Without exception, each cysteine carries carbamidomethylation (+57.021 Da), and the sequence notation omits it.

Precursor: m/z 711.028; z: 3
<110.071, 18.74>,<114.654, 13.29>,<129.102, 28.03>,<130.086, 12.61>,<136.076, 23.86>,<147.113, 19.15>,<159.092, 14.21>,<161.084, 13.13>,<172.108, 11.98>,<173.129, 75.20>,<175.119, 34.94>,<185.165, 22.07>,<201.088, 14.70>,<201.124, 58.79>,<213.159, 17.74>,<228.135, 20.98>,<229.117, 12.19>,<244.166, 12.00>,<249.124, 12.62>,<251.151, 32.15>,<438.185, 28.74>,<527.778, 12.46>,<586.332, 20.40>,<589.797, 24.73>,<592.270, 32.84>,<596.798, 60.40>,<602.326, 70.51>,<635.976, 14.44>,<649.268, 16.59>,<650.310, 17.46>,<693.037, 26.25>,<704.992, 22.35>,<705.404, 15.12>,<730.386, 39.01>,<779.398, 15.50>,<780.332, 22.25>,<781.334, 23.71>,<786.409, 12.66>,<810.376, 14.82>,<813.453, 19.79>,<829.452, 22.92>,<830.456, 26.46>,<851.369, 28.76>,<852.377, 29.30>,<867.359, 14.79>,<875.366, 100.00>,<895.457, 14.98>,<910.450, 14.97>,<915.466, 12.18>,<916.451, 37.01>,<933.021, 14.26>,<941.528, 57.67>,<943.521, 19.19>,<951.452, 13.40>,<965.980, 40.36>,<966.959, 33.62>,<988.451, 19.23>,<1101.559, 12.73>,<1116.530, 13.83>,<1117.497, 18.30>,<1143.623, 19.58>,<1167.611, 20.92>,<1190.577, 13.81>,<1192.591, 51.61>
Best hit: SLVSVTKEGLELPEDEEEK
Probability correct: 90%
Calculated monoisotopic mass: 2130.0580 Da
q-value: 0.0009
Neutral mass: 2130.062 Da
Residues the ladder does not order: S1-L2, S4-L10, P13-E14, D15-E18
Fragment annotation:
129.102 y1-H2O
130.086 y1-NH3
147.113 y1
173.129 a2
201.124 b2
438.185 y7++
649.268 y5
875.366 y7
916.451 y16++
965.980 y17++
988.451 y8
1117.497 y9
1143.623 b11

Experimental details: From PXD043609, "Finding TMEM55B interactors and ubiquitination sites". The specimen is from Homo sapiens. Recorded for this sample: strain: U2OS; material: cells; genotype: overexpression of TMEM55B-GFP; extract: GFP immunoprecipitation, gel bands. The sample was digested using trypsin. Recorded with HCD fragmentation (instrument: Orbitrap Fusion Lumos).